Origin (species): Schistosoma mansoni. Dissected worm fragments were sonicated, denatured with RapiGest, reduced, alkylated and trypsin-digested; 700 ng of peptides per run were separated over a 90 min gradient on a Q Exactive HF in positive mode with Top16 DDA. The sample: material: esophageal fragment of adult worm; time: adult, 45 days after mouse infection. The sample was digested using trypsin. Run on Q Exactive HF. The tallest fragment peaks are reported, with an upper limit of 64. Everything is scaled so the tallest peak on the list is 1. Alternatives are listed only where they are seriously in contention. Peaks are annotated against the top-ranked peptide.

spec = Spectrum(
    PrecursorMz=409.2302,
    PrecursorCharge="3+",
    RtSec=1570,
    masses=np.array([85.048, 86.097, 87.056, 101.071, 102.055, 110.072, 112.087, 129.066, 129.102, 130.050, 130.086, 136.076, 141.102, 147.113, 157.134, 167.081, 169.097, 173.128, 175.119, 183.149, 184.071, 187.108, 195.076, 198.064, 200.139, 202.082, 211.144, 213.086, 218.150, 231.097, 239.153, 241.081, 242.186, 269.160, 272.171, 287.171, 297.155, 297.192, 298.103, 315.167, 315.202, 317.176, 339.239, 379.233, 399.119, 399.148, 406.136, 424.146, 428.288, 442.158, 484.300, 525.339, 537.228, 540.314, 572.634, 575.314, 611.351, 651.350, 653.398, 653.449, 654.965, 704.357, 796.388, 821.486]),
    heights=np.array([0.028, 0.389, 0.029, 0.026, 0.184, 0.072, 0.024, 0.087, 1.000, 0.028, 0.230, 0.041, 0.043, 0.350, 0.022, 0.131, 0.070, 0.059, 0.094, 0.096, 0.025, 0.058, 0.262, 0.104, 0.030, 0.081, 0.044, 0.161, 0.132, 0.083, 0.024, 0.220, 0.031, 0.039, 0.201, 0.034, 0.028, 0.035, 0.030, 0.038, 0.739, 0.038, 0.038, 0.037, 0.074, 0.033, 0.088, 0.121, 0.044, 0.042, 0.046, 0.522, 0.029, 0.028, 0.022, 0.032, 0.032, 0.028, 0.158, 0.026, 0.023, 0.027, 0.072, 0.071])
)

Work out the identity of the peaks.
147.113 -> y1 +K, 218.150 -> y2 +A, 315.202 -> y3 +P, 428.288 -> y4 +L, 525.339 -> y5 +P, 484.300 -> y10 2+, 129.102 -> y1-H2O, 130.086 -> y1-NH3, 200.139 -> y2-H2O, 297.192 -> y3-H2O, 241.081 -> b2-H2O, 298.103 -> b3-H2O, 442.158 -> b5-H2O, 102.055 -> a1, 231.097 -> a2, 141.102 -> int. PA-CO, 169.097 -> int. PA, 183.149 -> int. PL-CO, 184.071 -> int. GGS-H2O, 202.082 -> int. GGS, 211.144 -> int. PL, 242.186 -> int. LK, 315.167 -> int. GGSL, 339.239 -> int. LKP, 379.233 -> int. PLPA, 86.097 -> immonium L/I

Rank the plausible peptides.
EEGGSLKPLPAK (99%)